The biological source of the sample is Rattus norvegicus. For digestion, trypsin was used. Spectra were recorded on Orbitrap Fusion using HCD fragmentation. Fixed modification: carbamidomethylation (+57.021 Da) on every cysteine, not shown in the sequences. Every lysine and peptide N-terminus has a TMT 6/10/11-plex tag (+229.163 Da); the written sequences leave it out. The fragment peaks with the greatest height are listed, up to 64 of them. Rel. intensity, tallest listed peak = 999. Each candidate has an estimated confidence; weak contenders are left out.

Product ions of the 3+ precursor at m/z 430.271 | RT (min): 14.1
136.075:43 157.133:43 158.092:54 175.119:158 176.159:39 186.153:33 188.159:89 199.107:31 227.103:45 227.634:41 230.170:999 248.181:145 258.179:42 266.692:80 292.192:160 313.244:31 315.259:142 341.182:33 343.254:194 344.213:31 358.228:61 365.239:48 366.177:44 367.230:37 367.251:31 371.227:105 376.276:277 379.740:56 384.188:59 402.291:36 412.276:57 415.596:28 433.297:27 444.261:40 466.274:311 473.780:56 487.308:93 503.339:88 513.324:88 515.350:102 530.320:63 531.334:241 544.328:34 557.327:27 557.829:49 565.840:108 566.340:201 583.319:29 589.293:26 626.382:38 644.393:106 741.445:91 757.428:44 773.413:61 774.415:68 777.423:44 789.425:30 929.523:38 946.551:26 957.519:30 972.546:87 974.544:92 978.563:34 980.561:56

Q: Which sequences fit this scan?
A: ISTPERK (high)

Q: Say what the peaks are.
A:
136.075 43 none
157.133 43 none
158.092 54 none
175.119 158 none
176.159 39 none
186.153 33 none
188.159 89 none
199.107 31 none
227.103 45 none
227.634 41 none
230.170 999 intact tag
248.181 145 none
258.179 42 y2-NH3^2+
266.692 80 y2^2+
292.192 160 none
313.244 31 none
315.259 142 a1
341.182 33 none
343.254 194 b1
344.213 31 none
358.228 61 none
365.239 48 none
366.177 44 none
367.230 37 none
367.251 31 none
371.227 105 y4-NH3^2+
376.276 277 y1
379.740 56 y4^2+
384.188 59 none
402.291 36 a2
412.276 57 b2-H2O
415.596 28 none
433.297 27 none
444.261 40 none
466.274 311 none
473.780 56 y6^2+
487.308 93 none
503.339 88 a3
513.324 88 b3-H2O
515.350 102 y2-NH3
530.320 63 none
531.334 241 b3
544.328 34 none
557.327 27 none
557.829 49 none
565.840 108 none
566.340 201 none
583.319 29 none
589.293 26 none
626.382 38 none
644.393 106 y3-NH3
741.445 91 y4-NH3
757.428 44 b5
773.413 61 none
774.415 68 none
777.423 44 none
789.425 30 none
929.523 38 y6-NH3
946.551 26 y6
957.519 30 none
972.546 87 none
974.544 92 none
978.563 34 none
980.561 56 none

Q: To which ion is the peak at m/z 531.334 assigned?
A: You are looking at b3 at m/z 531.334, which corresponds to the first 3 residues (IST), charge 1+.